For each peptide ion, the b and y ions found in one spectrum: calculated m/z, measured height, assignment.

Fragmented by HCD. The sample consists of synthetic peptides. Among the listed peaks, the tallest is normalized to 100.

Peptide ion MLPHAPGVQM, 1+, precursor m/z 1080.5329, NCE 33
mz[150.06] = 5 <y1>
mz[245.13] = 14 <b2>
mz[278.12] = 22 <y2>
mz[479.24] = 35 <b4>
mz[531.26] = 100 <y5>
mz[550.28] = 58 <b5>
mz[602.30] = 33 <y6>
mz[836.41] = 24 <y8>

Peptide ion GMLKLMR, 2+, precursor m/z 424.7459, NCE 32
mz[175.12] = 21 <y1>
mz[189.07] = 30 <b2>
mz[274.17] = 12 <y4^2>
mz[302.15] = 3 <b3>
mz[306.16] = 17 <y2>
mz[330.71] = 27 <y5^2>
mz[396.24] = 10 <y6^2>
mz[419.24] = 80 <y3>
mz[430.25] = 1 <b4>
mz[543.33] = 3 <b5>
mz[547.34] = 100 <y4>
mz[660.42] = 76 <y5>
mz[674.37] = 1 <b6>
mz[791.46] = 1 <y6>

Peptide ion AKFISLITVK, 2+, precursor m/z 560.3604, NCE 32
mz[147.11] = 21 <y1>
mz[200.14] = 49 <b2>
mz[246.18] = 6 <y2>
mz[347.21] = 18 <b3>
mz[460.31] = 11 <y4>
mz[524.84] = 17 <y9^2>
mz[573.40] = 5 <y5>
mz[660.43] = 42 <y6>
mz[773.51] = 44 <y7>
mz[874.54] = 3 <b8>
mz[920.58] = 100 <y8>

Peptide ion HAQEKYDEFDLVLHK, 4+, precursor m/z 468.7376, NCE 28
mz[147.11] = 10 <y1>
mz[199.13] = 3 <y3^2>
mz[209.10] = 10 <b2>
mz[248.67] = 9 <y4^2>
mz[284.17] = 22 <y2>
mz[305.21] = 15 <y5^2>
mz[337.16] = 4 <b3>
mz[362.72] = 5 <y6^2>
mz[379.19] = 3 <b6^2>
mz[397.26] = 50 <y3>
mz[436.26] = 4 <y7^2>
mz[436.70] = 16 <b7^2>
mz[466.20] = 12 <b4>
mz[496.32] = 44 <y4>
mz[501.22] = 38 <b8^2>
mz[555.28] = 3 <y13^3>
mz[558.29] = 4 <y9^2>
mz[574.75] = 16 <b9^2>
mz[575.95] = 2 <b14^3>
mz[578.96] = 2 <y14^3>
mz[594.30] = 5 <b5>
mz[609.41] = 17 <y5>
mz[632.27] = 100 <b10^2>
mz[639.82] = 4 <y10^2>
mz[688.81] = 18 <b11^2>
mz[724.44] = 13 <y6>
mz[738.34] = 2 <b12^2>
mz[757.36] = 1 <b6>
mz[871.50] = 2 <y7>
mz[872.39] = 2 <b7>
mz[1001.43] = 1 <b8>

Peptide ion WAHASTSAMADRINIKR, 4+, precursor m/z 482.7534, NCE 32
mz[175.12] = 59 <y1>
mz[208.65] = 1 <y3^2>
mz[233.61] = 1 <b4^2>
mz[258.12] = 3 <b2>
mz[265.67] = 1 <y4^2>
mz[267.18] = 1 <y6^3>
mz[277.13] = 2 <b5^2>
mz[303.21] = 3 <y2>
mz[327.65] = 1 <b6^2>
mz[329.20] = 3 <y8^3>
mz[371.17] = 1 <b7^2>
mz[372.88] = 14 <y9^3>
mz[395.18] = 8 <b3>
mz[396.56] = 4 <y10^3>
mz[400.27] = 17 <y6^2>
mz[406.69] = 1 <b8^2>
mz[416.30] = 1 <y3>
mz[425.57] = 1 <y11^3>
mz[457.78] = 17 <y7^2>
mz[459.25] = 1 <y12^3>
mz[466.22] = 6 <b4>
mz[488.26] = 4 <y13^3>
mz[493.30] = 100 <y8^2>
mz[530.34] = 1 <y4>
mz[553.25] = 3 <b5>
mz[557.63] = 8 <y15^3>
mz[558.82] = 78 <y9^2>
mz[581.31] = 4 <y16^3>
mz[594.34] = 34 <y10^2>
mz[637.85] = 16 <y11^2>
mz[643.42] = 1 <y5>
mz[654.30] = 2 <b6>
mz[688.38] = 5 <y12^2>
mz[731.89] = 3 <y13^2>
mz[767.41] = 5 <y14^2>
mz[812.37] = 3 <b8>

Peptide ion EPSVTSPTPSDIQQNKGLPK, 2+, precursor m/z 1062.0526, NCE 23
mz[244.17] = 47 <y2>
mz[414.27] = 10 <y4>
mz[514.25] = 9 <b5>
mz[601.28] = 15 <b6>
mz[761.91] = 14 <y14^2>
mz[805.43] = 14 <y15^2>
mz[855.95] = 44 <y16^2>
mz[912.53] = 9 <y8>
mz[940.47] = 62 <b18^2>
mz[949.00] = 66 <y18^2>
mz[997.53] = 100 <y19^2>
mz[1025.61] = 49 <y9>
mz[1098.49] = 15 <b11>
mz[1324.72] = 34 <y12>
mz[1609.85] = 12 <y15>

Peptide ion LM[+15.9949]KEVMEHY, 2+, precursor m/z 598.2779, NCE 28
mz[182.08] = 33 <y1>
mz[261.13] = 34 <b2>
mz[319.14] = 32 <y2>
mz[389.22] = 6 <b3>
mz[448.18] = 9 <y3>
mz[468.22] = 27 <y7^2>
mz[507.74] = 38 <b8^2>
mz[518.26] = 7 <b4>
mz[541.74] = 55 <y8^2>
mz[579.22] = 20 <y4>
mz[678.29] = 24 <y5>
mz[748.37] = 4 <b6>
mz[807.33] = 42 <y6>
mz[877.42] = 12 <b7>
mz[935.43] = 100 <y7>
mz[1082.46] = 5 <y8>

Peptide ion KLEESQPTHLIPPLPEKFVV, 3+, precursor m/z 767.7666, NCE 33
mz[118.09] = 4 <y1>
mz[217.15] = 7 <y2>
mz[242.19] = 4 <b2>
mz[359.71] = 2 <y6^2>
mz[371.23] = 3 <b3>
mz[457.23] = 1 <b8^2>
mz[464.78] = 2 <y8^2>
mz[492.32] = 5 <y4>
mz[500.27] = 3 <b4>
mz[513.31] = 60 <y9^2>
mz[525.76] = 100 <b9^2>
mz[582.31] = 73 <b10^2>
mz[621.36] = 1 <y5>
mz[638.85] = 30 <b11^2>
mz[687.37] = 6 <b12^2>
mz[715.36] = 11 <b6>
mz[718.41] = 19 <y6>
mz[735.90] = 5 <b13^2>
mz[792.44] = 15 <b14^2>
mz[793.97] = 1 <y14^2>
mz[831.50] = 2 <y7>
mz[905.49] = 4 <b16^2>
mz[913.46] = 15 <b8>
mz[928.55] = 6 <y8>
mz[969.54] = 1 <b17^2>
mz[1025.60] = 57 <y9>
mz[1030.56] = 2 <y18^2>
mz[1050.52] = 7 <b9>
mz[1138.69] = 3 <y10>
mz[1163.61] = 10 <b10>
mz[1276.69] = 26 <b11>

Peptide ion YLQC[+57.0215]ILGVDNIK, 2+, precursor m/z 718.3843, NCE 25
mz[147.11] = 7 <y1>
mz[260.20] = 3 <y2>
mz[277.15] = 31 <b2>
mz[374.24] = 9 <y3>
mz[405.21] = 30 <b3>
mz[436.27] = 1 <y8^2>
mz[489.27] = 33 <y4>
mz[516.28] = 2 <y9^2>
mz[565.24] = 17 <b4>
mz[580.31] = 54 <y10^2>
mz[588.34] = 12 <y5>
mz[636.85] = 9 <y11^2>
mz[645.36] = 100 <y6>
mz[678.33] = 19 <b5>
mz[758.44] = 84 <y7>
mz[791.41] = 14 <b6>
mz[848.43] = 3 <b7>
mz[871.52] = 32 <y8>
mz[947.50] = 6 <b8>
mz[1031.56] = 67 <y9>
mz[1062.53] = 1 <b9>
mz[1159.61] = 30 <y10>
mz[1176.57] = 1 <b10>
mz[1272.70] = 2 <y11>
mz[1289.66] = 3 <b11>

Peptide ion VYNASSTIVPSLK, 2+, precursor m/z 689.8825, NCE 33
mz[147.11] = 4 <y1>
mz[260.20] = 6 <y2>
mz[263.14] = 25 <b2>
mz[347.23] = 5 <y3>
mz[377.18] = 23 <b3>
mz[444.28] = 100 <y4>
mz[448.22] = 6 <b4>
mz[535.25] = 2 <b5>
mz[543.35] = 18 <y5>
mz[640.35] = 1 <y12^2>
mz[656.43] = 7 <y6>
mz[757.48] = 11 <y7>
mz[836.41] = 1 <b8>
mz[844.51] = 20 <y8>
mz[931.55] = 32 <y9>
mz[1002.58] = 16 <y10>
mz[1116.63] = 23 <y11>
mz[1279.69] = 2 <y12>

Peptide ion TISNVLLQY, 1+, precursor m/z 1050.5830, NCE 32
mz[182.08] = 2 <y1>
mz[215.14] = 45 <b2>
mz[302.17] = 12 <b3>
mz[310.14] = 17 <y2>
mz[416.21] = 40 <b4>
mz[423.22] = 4 <y3>
mz[515.28] = 100 <b5>
mz[536.31] = 1 <y4>
mz[628.37] = 28 <b6>
mz[741.45] = 8 <b7>
mz[869.51] = 1 <b8>

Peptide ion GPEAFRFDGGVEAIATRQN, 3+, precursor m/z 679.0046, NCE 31
mz[133.06] = 10 <y1>
mz[155.08] = 14 <b2>
mz[261.12] = 2 <y2>
mz[284.12] = 11 <b3>
mz[295.16] = 1 <y5^2>
mz[351.70] = 5 <y6^2>
mz[355.16] = 6 <b4>
mz[417.22] = 9 <y3>
mz[460.72] = 1 <b8^2>
mz[489.23] = 3 <b9^2>
mz[517.74] = 5 <b10^2>
mz[518.27] = 39 <y4>
mz[567.27] = 10 <b11^2>
mz[589.31] = 100 <y5>
mz[631.79] = 19 <b12^2>
mz[658.33] = 10 <b6>
mz[667.31] = 18 <b13^2>
mz[689.34] = 2 <y13^2>
mz[702.39] = 43 <y6>
mz[767.39] = 5 <y14^2>
mz[773.43] = 35 <y7>
mz[805.40] = 5 <b7>
mz[840.93] = 10 <y15^2>
mz[876.44] = 14 <y16^2>
mz[887.95] = 4 <b17^2>
mz[902.47] = 25 <y8>
mz[920.43] = 8 <b8>
mz[940.97] = 9 <y17^2>
mz[951.98] = 3 <b18^2>
mz[977.45] = 4 <b9>
mz[1034.47] = 16 <b10>
mz[1115.58] = 5 <y11>
mz[1133.54] = 13 <b11>
mz[1262.58] = 7 <b12>
mz[1333.62] = 12 <b13>